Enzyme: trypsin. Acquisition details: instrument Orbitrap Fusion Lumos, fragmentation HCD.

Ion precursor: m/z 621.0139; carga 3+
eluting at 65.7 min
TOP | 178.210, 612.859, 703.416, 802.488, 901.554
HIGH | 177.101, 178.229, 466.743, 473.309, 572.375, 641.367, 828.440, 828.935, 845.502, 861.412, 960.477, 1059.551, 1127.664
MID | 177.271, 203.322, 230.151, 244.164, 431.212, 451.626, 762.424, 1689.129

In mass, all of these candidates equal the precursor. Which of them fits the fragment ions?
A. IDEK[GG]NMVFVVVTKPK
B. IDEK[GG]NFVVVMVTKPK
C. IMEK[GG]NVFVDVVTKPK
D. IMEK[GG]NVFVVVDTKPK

Pick B, IDEK[GG]NFVVVMVTKPK.

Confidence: very high
Peak assignments: 230.151 -> int TK, 244.164 -> y2, 431.212 -> b6 2+, 473.309 -> y4, 572.375 -> y5, 703.416 -> y6, 802.488 -> y7, 861.412 -> b6, 901.554 -> y8, 960.477 -> b7, 1059.551 -> b8